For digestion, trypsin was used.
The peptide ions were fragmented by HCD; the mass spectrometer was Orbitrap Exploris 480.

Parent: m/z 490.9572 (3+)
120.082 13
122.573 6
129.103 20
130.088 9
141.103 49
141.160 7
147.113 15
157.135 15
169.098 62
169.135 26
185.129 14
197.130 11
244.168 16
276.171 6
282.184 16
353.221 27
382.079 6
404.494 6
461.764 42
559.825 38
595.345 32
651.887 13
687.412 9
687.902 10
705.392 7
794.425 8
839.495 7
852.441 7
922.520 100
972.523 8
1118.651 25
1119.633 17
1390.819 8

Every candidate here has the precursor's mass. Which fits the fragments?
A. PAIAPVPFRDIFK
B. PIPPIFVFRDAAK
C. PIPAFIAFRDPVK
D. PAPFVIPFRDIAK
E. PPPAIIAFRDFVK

Best fit: A

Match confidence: 0.99
Peak assignments:
922.520 → y7
169.098 → b2
141.103 → a2
461.764 → y7²⁺
559.825 → y9²⁺
595.345 → y10²⁺
353.221 → b4
169.135 → internal PV-CO
1118.651 → y9
129.103 → y1-H2O
282.184 → b3
147.113 → y1
157.135 → internal AI-CO
185.129 → internal AI
120.082 → imm F
651.887 → y11²⁺
197.130 → internal PV
687.412 → y12²⁺
130.088 → y1-NH3
276.171 → y2-H2O